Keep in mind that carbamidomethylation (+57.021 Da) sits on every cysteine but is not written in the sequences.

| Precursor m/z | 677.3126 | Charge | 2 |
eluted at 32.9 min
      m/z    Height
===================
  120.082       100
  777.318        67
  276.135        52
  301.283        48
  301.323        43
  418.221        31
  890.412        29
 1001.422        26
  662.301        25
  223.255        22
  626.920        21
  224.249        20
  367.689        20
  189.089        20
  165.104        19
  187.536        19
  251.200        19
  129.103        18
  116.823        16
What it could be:
#1 STFQIDEDGWR [very strong]
Modified residues: none
Share of listed intensity explained: 57%
Bonds covered: 5 of 10
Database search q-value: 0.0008
Protein match: Laminin subunit gamma-1 (LAMC1, P11047)
Position in protein: 517-527
Observed mass: 1352.611 Da
Specificity: one end was not made by the enzyme
Residues the ladder does not order: S1-T2, F3-Q4, E7-D8, G9-R11
What each peak is: [(120.082, "F immonium"), (189.089, "b2"), (276.135, "int. FQ"), (418.221, "y3"), (662.301, "y5"), (777.318, "y6"), (890.412, "y7"), (1001.422, "y8-NH3")]

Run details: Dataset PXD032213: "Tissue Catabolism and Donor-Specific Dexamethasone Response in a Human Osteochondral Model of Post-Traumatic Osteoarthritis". Origin (species): Homo sapiens. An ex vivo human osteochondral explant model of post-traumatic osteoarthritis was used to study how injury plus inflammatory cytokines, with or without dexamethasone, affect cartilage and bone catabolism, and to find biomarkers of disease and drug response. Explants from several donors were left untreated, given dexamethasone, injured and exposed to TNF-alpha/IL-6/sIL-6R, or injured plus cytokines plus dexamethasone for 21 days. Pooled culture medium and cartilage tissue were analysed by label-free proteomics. The sample: material: explant culture medium; clinical group: normal (Collins grade 0-1); treatment: no treatment; time: pooled medium days 3-21; medium: low-glucose phenol red-free DMEM. Protease used: trypsin. Acquired on Q Exactive HF-X with HCD.